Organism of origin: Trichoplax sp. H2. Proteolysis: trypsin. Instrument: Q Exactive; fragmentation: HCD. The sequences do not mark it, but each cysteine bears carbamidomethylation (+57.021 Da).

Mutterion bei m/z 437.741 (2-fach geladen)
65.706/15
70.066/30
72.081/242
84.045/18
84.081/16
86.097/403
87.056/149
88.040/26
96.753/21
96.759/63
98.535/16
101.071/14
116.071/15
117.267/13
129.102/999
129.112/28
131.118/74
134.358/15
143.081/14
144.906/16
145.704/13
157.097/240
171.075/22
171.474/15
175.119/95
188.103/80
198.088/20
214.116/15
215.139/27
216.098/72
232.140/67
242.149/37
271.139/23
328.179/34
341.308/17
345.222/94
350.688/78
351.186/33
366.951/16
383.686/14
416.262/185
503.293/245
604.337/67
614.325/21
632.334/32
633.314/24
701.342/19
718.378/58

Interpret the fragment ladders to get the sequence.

A precursor at m/z 437.741 with charge 2+ means a neutral mass of 873.467 Da.

y ions: C-terminus first, starting mass water plus a proton (19.018):
y1 175.119: +156.101 = R
y2 232.140: +57.021 = G
y3 345.222: +113.082 = L/I
y4 416.262: +71.040 = A
y5 503.293: +87.031 = S
y6 604.337: +101.044 = T
y7 718.378: +114.041 = N
Final y -> MH+: 156.10 = possibly R, or G + V (order not shown)

We read the b series from the N-terminus, starting from a proton (1.007):
b? 157.097: +156.090 = possibly R, or G + V (order not shown)
b? 271.139: +114.042 = N

These steps get as far as [156.090]NTSALGR, leaving the gaps open. Any L could be I.

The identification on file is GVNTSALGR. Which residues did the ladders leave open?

The gap of 156.090 is GV, calculated 156.090.
Whole peptide: calculated 873.467 Da, measured 873.467.

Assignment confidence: 0.99
Identified fragments: 129.102 (a(2)), 86.097 (immonium L/I), 503.293 (y(5)), 72.081 (immonium V), 157.097 (b(2)), 416.262 (y(4)), 87.056 (immonium N), 175.119 (y(1)), 345.222 (y(3)), 188.103 (int(NT-CO)), 350.688 (y(7)-H2O²⁺), 216.098 (int(NT)), 232.140 (y(2)), 604.337 (y(6)), 718.378 (y(7)), 242.149 (int(ALG)), 351.186 (y(7)-NH3²⁺), 129.112 (immonium R), 271.139 (b(3)), 198.088 (int(NT-H2O)), 214.116 (int(VN))